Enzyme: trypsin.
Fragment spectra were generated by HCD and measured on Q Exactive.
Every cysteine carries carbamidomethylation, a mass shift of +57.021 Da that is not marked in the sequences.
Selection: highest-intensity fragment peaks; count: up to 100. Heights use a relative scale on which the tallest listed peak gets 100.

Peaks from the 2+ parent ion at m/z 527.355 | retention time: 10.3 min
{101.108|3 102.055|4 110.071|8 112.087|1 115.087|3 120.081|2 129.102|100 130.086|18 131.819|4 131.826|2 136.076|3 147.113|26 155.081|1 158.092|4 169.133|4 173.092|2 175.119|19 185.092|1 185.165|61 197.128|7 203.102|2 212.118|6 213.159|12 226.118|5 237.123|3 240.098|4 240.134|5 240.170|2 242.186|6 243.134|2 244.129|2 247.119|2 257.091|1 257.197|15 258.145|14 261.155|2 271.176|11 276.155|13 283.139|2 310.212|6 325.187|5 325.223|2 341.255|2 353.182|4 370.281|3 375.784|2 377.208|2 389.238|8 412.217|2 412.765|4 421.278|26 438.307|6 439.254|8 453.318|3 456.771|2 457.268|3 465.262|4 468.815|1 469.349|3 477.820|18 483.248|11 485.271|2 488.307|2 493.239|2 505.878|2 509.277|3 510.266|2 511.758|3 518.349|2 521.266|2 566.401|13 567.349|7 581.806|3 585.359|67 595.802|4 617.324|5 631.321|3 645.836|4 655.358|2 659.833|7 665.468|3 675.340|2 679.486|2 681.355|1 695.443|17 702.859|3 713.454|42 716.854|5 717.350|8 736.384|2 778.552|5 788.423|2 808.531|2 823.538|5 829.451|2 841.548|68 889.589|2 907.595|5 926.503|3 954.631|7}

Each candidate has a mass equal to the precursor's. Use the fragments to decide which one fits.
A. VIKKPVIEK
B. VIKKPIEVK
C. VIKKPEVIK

A fits best. Count of matched b and y ions: 17 for A, 15 for B and 14 for C.

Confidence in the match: 99%
Fragment matches:
101.108,Imm-K
102.055,Imm-E
129.102,y1-H2O
130.086,y1-NH3
147.113,y1
169.133,internal PV-CO
185.165,a2
197.128,internal PV
213.159,b2
242.186,internal IK
243.134,internal IE
257.197,internal KK
258.145,y2-H2O
276.155,y2
310.212,internal PVI
325.223,internal KPV
341.255,b3
370.281,internal IKK
389.238,y3
412.765,y7-NH3²⁺
421.278,y7²⁺
438.307,internal KPVI
439.254,internal PVIE
453.318,internal KKPV
468.815,y8-H2O²⁺
469.349,b4
477.820,y8²⁺
488.307,y4
518.349,p-H2O²⁺
566.401,b5
567.349,y5-H2O
585.359,y5
665.468,b6
695.443,y6-H2O
713.454,y6
778.552,b7
823.538,y7-H2O
841.548,y7
889.589,b8-H2O
907.595,b8
954.631,y8